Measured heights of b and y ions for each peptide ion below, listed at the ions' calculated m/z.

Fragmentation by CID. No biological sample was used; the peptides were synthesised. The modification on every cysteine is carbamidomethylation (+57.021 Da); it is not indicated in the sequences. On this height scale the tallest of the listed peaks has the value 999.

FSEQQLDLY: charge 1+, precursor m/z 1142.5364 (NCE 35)
492.209 [20] b4
620.267 [60] b5
651.335 [30] y5
733.352 [150] b6
779.393 [40] y6
848.378 [260] b7
908.436 [30] y7
961.463 [999] b8

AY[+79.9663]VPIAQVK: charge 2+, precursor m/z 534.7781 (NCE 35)
246.181 [20] y2
315.074 [420] b2
374.240 [20] y3
414.142 [649] b3
445.277 [100] y4
558.361 [20] y5
624.279 [60] b5
655.414 [999] y6
695.316 [20] b6
754.482 [230] y7
823.375 [30] b7
922.443 [20] b8

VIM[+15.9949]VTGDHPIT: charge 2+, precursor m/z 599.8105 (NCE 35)
213.160 [100] b2
330.202 [70] y3
360.195 [350] b3
420.217 [30] y8(2+)
435.213 [20] b8(2+)
459.264 [160] b4
467.261 [50] y4
483.739 [50] b9(2+)
493.734 [609] y9(2+)
540.281 [999] b10(2+)
550.276 [150] y10(2+)
560.311 [280] b5
582.288 [210] y5
617.333 [40] b6
639.310 [539] y6
732.360 [40] b7
740.357 [500] y7
839.426 [490] y8
869.419 [100] b8
966.471 [30] b9
986.461 [579] y9
1079.555 [60] b10

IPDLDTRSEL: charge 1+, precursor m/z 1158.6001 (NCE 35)
504.278 [10] y4
605.325 [999] y5
720.352 [60] y6
811.431 [40] b7
833.436 [480] y7
898.463 [30] b8
948.463 [360] y8
1027.505 [300] b9
1045.516 [200] y9

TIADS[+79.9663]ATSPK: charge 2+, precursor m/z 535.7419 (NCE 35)
215.139 [200] b2
244.166 [50] y2
252.145 [50] y5(2+)
286.176 [170] b3
401.203 [30] b4
428.676 [999] y8(2+)
485.218 [20] y9(2+)
639.239 [30] b6
670.281 [60] y6
740.286 [100] b7
785.308 [90] y7
856.345 [849] y8
924.371 [10] b9

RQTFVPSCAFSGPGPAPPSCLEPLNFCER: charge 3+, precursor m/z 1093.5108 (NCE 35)
464.192 [20] y3
533.283 [40] b4
589.287 [10] y9(2+)
611.261 [30] y4
632.352 [310] b5
641.306 [10] b11(2+)
669.817 [10] b12(2+)
718.343 [20] b13(2+)
725.304 [70] y5
729.404 [20] b6
746.854 [30] b14(2+)
761.345 [30] y12(2+)
795.380 [20] b15(2+)
809.871 [999] y13(2+)
816.436 [50] b7
830.899 [170] b16(2+)
838.388 [20] y6
845.390 [30] y14(2+)
879.425 [50] b17(2+)
893.916 [90] y15(2+)
922.427 [30] y16(2+)
927.951 [50] b18(2+)
935.440 [340] y7
971.467 [320] b19(2+)
976.467 [30] b8
999.464 [100] y18(2+)
1042.980 [60] y19(2+)
1047.504 [120] b9
1051.483 [100] b20(2+)
1064.483 [130] y8
1108.025 [30] b21(2+)
1116.514 [30] y20(2+)
1152.033 [20] y21(2+)
1172.546 [340] b22(2+)
1177.567 [50] y9
1194.572 [80] b10
1221.073 [20] b23(2+)
1232.048 [30] y22(2+)
1275.564 [30] y23(2+)
1277.615 [70] b24(2+)
1281.604 [90] b11
1324.091 [749] y24(2+)
1334.636 [60] b25(2+)
1337.598 [30] y10
1338.626 [170] b12
1373.625 [80] y25(2+)
1408.170 [60] b26(2+)
1424.630 [20] y11
1435.679 [10] b13
1447.159 [30] y26(2+)
1488.186 [20] b27(2+)
1492.700 [50] b14
1521.682 [50] y12
1552.707 [40] b28(2+)
1618.735 [250] y13
1660.790 [310] b16
1786.825 [30] y15

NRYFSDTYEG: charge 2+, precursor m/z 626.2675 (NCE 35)
205.082 [20] y2
271.151 [30] b2
368.145 [40] y3
434.215 [30] b3
442.698 [20] b7(2+)
469.193 [30] y4
524.230 [170] b8(2+)
569.246 [30] y9(2+)
581.283 [150] b4
584.220 [40] y5
588.751 [999] b9(2+)
668.315 [40] b5
671.252 [50] y6
783.342 [50] b6
818.320 [10] y7
884.390 [140] b7
981.384 [40] y8
1047.453 [240] b8

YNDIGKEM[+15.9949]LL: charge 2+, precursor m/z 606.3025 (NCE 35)
245.186 [120] y2
278.114 [230] b2
392.221 [50] y3
393.140 [529] b3
467.749 [30] y8(2+)
484.213 [190] b8(2+)
506.225 [300] b4
521.264 [50] y4
524.771 [30] y9(2+)
540.755 [909] b9(2+)
563.246 [90] b5
649.359 [80] y5
691.341 [70] b6
706.380 [999] y6
819.464 [310] y7
820.384 [140] b7
934.491 [450] y8
967.419 [270] b8
1048.534 [20] y9
1080.503 [90] b9

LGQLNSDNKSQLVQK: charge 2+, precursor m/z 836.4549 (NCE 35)
275.171 [235] y2
299.171 [306] b3
374.240 [265] y3
412.255 [194] b4
472.780 [61] y8(2+)
487.324 [214] y4
526.298 [204] b5
530.293 [61] y9(2+)
573.809 [387] y10(2+)
593.297 [153] b11(2+)
613.330 [143] b6
615.382 [143] y5
630.831 [285] y11(2+)
649.839 [143] b12(2+)
687.373 [479] y12(2+)
699.373 [112] b13(2+)
702.414 [683] y6
728.357 [408] b7
751.402 [357] y13(2+)
763.402 [204] b14(2+)
779.913 [469] y14(2+)
830.509 [31] y7
842.400 [31] b8
944.552 [734] y8
970.495 [245] b9
1057.527 [92] b10
1059.579 [357] y9
1146.611 [530] y10
1185.586 [285] b11
1260.654 [632] y11
1298.670 [326] b12
1373.738 [153] y12
1397.738 [999] b13
1525.797 [92] b14

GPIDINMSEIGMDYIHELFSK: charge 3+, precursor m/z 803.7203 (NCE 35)
268.166 [48] b3
381.213 [48] y3
383.193 [95] b4
494.297 [24] y4
496.277 [143] b5
576.290 [24] y9(2+)
610.320 [24] b6
623.340 [48] y5
641.810 [24] y10(2+)
670.321 [143] y11(2+)
726.863 [95] y12(2+)
741.360 [48] b7
760.399 [95] y6
791.385 [48] y13(2+)
834.901 [357] y14(2+)
873.483 [24] y7
900.421 [285] y15(2+)
958.432 [999] b17(2+)
1014.974 [809] b18(2+)
1036.546 [48] y8
1339.635 [48] y11

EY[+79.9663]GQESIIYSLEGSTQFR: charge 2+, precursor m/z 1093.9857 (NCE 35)
373.080 [40] b2
450.246 [20] y3
551.294 [80] y4
558.160 [50] b4
638.326 [80] y5
650.830 [30] y11(2+)
687.202 [60] b5
695.347 [380] y6
774.234 [20] b6
815.410 [30] y14(2+)
824.390 [420] y7
879.439 [20] y15(2+)
887.318 [130] b7
907.950 [10] y16(2+)
937.474 [260] y8
1000.402 [190] b8
1024.506 [899] y9
1029.464 [100] y17(2+)
1163.466 [180] b9
1187.569 [999] y10
1250.498 [30] b10
1300.653 [789] y11
1363.582 [70] b11
1413.737 [100] y12
1492.624 [140] b12
1500.769 [140] y13
1549.646 [30] b13
1629.812 [70] y14
1636.678 [30] b14
1757.870 [10] y15
1814.892 [10] y16
1865.784 [20] b16